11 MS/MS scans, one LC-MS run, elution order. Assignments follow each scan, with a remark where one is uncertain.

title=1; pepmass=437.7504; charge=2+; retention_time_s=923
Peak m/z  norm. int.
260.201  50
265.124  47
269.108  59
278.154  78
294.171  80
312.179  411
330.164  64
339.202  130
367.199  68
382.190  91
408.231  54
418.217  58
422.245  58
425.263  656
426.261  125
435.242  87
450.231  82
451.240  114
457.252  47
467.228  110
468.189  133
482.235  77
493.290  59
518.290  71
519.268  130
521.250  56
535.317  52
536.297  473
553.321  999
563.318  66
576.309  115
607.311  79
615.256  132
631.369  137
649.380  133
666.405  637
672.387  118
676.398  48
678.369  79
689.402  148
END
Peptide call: [Glu->pyro-Glu]-EPIQLHR
Chance of being right: 0.65
Not ruled out: other (prob. 0.35)
Marked peaks:
- 312.179: y2
- 339.202: internal-PIQ
- 408.231: y3-17
- 425.263: y3
- 450.231: b4
- 536.297: y4-17
- 553.321: y4
- 563.318: b5
- 649.380: y5-17
- 666.405: y5

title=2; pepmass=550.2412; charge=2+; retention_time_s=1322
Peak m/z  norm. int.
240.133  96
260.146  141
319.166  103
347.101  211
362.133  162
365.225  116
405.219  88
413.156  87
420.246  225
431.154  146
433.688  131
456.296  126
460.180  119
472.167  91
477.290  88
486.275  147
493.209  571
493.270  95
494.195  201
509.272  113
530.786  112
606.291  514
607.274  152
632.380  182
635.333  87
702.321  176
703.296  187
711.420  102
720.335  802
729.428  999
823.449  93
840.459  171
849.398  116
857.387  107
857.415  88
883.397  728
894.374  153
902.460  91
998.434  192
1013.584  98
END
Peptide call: TDYNLC[Propionamide]N[Deamidated]GK
Chance of being right: 0.95
Modifications: propionamide on C6 and deamidation on N7 | Chemical formula: C45H70N12O18S | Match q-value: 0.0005 | Protein's organism: Homo sapiens | Residues whose order the peaks leave open: N7-K9
Marked peaks:
- 319.166: y3
- 347.101: internal-C[Propionamide]N[Deamidated]G
- 362.133: b3-18
- 433.688: y7-17^2+
- 493.209: y4
- 494.195: b4
- 606.291: y5
- 607.274: b5
- 703.296: y6-17
- 720.335: y6
- 883.397: y7
- 998.434: y8

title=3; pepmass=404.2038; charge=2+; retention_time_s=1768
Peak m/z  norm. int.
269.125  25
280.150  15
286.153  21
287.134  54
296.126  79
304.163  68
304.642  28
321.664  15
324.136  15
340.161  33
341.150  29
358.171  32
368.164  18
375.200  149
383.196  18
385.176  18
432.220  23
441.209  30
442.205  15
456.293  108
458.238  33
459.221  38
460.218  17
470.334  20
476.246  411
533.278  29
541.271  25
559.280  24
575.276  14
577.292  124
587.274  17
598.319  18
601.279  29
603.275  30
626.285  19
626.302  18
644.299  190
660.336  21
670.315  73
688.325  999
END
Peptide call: FVEGARE
Chance of being right: 0.75
Not ruled out: other (prob. 0.25)
Marked peaks:
- 286.153: y2-18
- 287.134: y2-17
- 304.163: y2
- 321.664: y6-18^2+
- 358.171: b3-18
- 375.200: y3
- 432.220: y4
- 660.336: b6

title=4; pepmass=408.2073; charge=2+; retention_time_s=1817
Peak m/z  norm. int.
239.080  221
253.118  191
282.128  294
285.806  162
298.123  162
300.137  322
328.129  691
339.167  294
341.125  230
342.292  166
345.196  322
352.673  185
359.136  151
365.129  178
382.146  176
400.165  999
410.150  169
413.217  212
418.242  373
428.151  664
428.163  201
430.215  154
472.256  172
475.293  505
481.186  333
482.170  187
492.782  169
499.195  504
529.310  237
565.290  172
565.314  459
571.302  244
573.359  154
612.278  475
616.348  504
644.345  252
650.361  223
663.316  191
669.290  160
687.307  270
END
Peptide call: GD[Dehydrated]WSALGK
Chance of being right: 0.70
Not ruled out: other (prob. 0.30)
Marked peaks:
- 341.125: b3
- 400.165: a4
- 410.150: b4-18
- 428.151: b4
- 475.293: y5
- 481.186: b5-18
- 499.195: b5
- 612.278: b6
- 644.345: y6-17
- 669.290: b7

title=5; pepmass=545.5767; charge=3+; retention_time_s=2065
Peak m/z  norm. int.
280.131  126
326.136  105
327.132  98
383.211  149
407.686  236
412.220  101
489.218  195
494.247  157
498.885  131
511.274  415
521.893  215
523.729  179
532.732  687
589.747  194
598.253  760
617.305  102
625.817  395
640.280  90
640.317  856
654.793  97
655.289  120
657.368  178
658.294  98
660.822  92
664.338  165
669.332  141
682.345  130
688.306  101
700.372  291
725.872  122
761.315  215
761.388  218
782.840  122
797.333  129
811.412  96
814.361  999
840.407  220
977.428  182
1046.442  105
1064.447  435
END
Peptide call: AAS[Dehydrated]DLMSYC[Propionamide]EQHAR
Chance of being right: 0.45
Not ruled out: AASD[Dehydrated]LMSYC[Propionamide]EQHAR (prob. 0.40)
Protein's organism: Homo sapiens
Marked peaks under the best match:
- 327.132: b4
- 383.211: y3
- 407.686: y6^2+
- 489.218: y7^2+
- 494.247: y4-17
- 511.274: y4
- 521.893: y13^3+
- 523.729: y8-18^2+
- 532.732: y8^2+
- 589.747: y9-17^2+
- 598.253: y9^2+
- 640.280: b7-18
- 640.317: y5
- 654.793: y10^2+
- 655.289: y10^2+ iso1
- 658.294: b7
- 797.333: y6-17
- 814.361: y6
- 977.428: y7
- 1046.442: y8-18
- 1064.447: y8

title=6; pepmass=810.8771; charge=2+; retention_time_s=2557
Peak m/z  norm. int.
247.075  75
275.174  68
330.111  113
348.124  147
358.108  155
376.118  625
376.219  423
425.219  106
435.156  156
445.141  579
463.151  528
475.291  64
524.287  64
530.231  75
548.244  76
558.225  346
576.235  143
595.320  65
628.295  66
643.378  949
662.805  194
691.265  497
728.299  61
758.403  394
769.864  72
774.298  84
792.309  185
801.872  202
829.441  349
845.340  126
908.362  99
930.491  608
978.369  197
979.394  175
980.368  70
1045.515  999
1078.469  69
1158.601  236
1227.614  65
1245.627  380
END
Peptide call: [Formyl]-MSESLDTADPAVTGAK
Chance of being right: 0.90
Modifications: formylation on the N-terminus | Chemical formula: C66H109N17O28S | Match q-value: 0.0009 | Protein's organism: Homo sapiens | Residues whose order the peaks leave open: M1-S2, P10-A11, G14-K16
Marked peaks:
- 247.075: b2
- 275.174: y3
- 348.124: a3
- 358.108: b3-18
- 376.118: b3
- 376.219: y4
- 435.156: a4
- 445.141: b4-18
- 463.151: b4
- 475.291: y5
- 558.225: b5-18
- 576.235: b5
- 643.378: y7
- 691.265: b6
- 758.403: y8
- 774.298: b7-18
- 792.309: b7
- 801.872: precursor-18^2+
- 829.441: y9
- 845.340: b8-18
- 930.491: y10
- 978.369: b9
- 1045.515: y11
- 1158.601: y12
- 1227.614: y13-18
- 1245.627: y13

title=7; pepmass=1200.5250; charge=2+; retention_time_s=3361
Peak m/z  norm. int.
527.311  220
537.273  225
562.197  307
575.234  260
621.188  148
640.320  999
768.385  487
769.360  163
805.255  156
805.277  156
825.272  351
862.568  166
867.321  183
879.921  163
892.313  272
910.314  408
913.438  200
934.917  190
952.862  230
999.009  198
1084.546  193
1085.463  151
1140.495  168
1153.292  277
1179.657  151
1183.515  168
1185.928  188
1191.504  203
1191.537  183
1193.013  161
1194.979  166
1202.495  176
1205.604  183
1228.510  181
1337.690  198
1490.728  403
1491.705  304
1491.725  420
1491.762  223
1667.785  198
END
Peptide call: TATC[Trioxidation]HSSSSPPIDAASAEPYGFR
Chance of being right: 0.35
Not ruled out: other (prob. 0.65)
Marked peaks:
- 562.197: b5
- 805.277: b8-18
- 892.313: b9-18
- 910.314: b9
- 1183.515: y11
- 1191.504: precursor-18^2+
- 1490.728: y14
- 1491.725: y14 iso1

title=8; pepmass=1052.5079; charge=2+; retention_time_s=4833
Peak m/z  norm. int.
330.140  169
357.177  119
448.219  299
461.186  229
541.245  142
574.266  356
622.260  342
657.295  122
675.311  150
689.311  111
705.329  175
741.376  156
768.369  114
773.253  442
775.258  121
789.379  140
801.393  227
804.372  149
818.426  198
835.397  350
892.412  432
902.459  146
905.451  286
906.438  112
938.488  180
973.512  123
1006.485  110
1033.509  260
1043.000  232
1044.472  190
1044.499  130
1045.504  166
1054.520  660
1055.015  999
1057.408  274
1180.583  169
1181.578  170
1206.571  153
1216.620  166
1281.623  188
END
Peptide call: none found

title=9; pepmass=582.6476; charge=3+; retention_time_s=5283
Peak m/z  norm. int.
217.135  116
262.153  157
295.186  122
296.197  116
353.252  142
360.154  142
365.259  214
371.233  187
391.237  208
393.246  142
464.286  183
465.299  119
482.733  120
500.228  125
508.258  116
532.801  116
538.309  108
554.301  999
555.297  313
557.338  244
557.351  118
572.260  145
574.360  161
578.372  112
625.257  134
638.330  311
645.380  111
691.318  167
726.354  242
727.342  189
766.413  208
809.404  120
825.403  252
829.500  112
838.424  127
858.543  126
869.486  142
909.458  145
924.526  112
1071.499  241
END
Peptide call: ALVPPVVAC[Propionamide]VGDPFYK
Chance of being right: 0.75
Not ruled out: other (prob. 0.25)
Marked peaks:
- 296.197: internal-PVV
- 360.154: internal-DPF
- 464.286: internal-PPVVA
- 500.228: y8^2+
- 554.301: y4
- 638.330: internal-PPVVAC[Propionamide]
- 726.354: y6
- 825.403: y7

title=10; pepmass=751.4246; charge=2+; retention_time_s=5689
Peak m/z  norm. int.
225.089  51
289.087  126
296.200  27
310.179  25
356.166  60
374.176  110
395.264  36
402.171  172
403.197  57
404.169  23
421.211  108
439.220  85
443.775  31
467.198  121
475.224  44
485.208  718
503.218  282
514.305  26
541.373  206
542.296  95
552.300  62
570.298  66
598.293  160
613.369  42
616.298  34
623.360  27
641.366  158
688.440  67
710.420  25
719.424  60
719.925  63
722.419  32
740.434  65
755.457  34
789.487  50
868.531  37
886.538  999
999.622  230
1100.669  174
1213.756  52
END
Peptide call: [Formyl]-EMLTLPTFPVVVK
Chance of being right: 0.90
Modifications: formylation on the N-terminus | Chemical formula: C71H116N14O19S | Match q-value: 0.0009 | Protein's organism: Homo sapiens | Residues whose order the peaks leave open: E1-M2, P9-K13
Marked peaks:
- 289.087: b2
- 296.200: internal-PVV
- 374.176: a3
- 395.264: internal-PVVV
- 402.171: b3
- 443.775: y8^2+
- 475.224: a4
- 485.208: b4-18
- 503.218: b4
- 541.373: y5
- 542.296: internal-PTFPV
- 598.293: b5-18
- 616.298: b5
- 641.366: internal-PTFPVV
- 688.440: y6
- 789.487: y7
- 868.531: y8-18
- 886.538: y8
- 999.622: y9
- 1100.669: y10
- 1213.756: y11

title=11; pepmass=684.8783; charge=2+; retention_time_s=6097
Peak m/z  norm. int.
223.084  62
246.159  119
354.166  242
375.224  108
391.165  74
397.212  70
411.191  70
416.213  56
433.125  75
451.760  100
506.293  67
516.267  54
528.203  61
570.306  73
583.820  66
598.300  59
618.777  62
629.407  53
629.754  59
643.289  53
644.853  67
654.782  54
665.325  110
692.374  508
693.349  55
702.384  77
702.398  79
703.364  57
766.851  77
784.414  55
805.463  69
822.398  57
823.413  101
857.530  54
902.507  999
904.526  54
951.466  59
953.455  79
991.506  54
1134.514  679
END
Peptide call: [Glu->pyro-Glu]-EIEIPLGELFAR
Chance of being right: 0.35
Not ruled out: other (prob. 0.65)
Marked peaks:
- 246.159: y2
- 354.166: b3
- 397.212: internal-PLGE
- 451.760: y8^2+
- 692.374: y6
- 805.463: y7
- 902.507: y8

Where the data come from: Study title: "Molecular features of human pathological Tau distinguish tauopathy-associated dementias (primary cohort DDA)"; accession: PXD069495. Sample source (organism): Homo sapiens. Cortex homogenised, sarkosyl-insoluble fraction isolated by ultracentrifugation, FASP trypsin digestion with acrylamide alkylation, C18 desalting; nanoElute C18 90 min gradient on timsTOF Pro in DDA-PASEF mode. The digesting enzyme was trypsin. Data acquired on timsTOF Pro.